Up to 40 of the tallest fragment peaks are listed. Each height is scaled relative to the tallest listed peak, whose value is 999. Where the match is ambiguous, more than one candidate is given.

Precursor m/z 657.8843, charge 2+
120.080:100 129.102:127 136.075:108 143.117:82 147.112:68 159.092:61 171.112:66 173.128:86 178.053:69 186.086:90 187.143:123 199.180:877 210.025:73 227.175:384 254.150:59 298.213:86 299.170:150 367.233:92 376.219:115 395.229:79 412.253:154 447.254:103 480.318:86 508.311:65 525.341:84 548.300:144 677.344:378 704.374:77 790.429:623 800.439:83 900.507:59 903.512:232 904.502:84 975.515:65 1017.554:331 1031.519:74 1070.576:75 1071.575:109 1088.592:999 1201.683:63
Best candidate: LIANLLETAGATK
Confidence in the match: very strong
Lower-ranked matches: nothing close
Molecular formula: C58H103N15O19; Theoretical neutral mass: 1313.7555 Da; Error: -1.1 ppm; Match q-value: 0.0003; Measured neutral mass: 1313.754 Da
Peak labels: 147.11: y1; 376.22: y4; 447.25: y5; 548.30: y6; 677.34: y7; 790.43: y8; 903.51: y9; 1017.55: y10; 1088.59: y11; 1201.68: y12; 227.18: b2; 298.21: b3; 412.25: b4; 525.34: b5; 129.10: y1-H2O; 1070.58: y11-H2O; 395.23: b4-NH3; 508.31: b5-NH3; 199.18: a2; 186.09: int AN; 299.17: int IAN

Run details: Digestion was done with trypsin. MS2 spectra: HCD, acquired on LTQ Orbitrap Elite.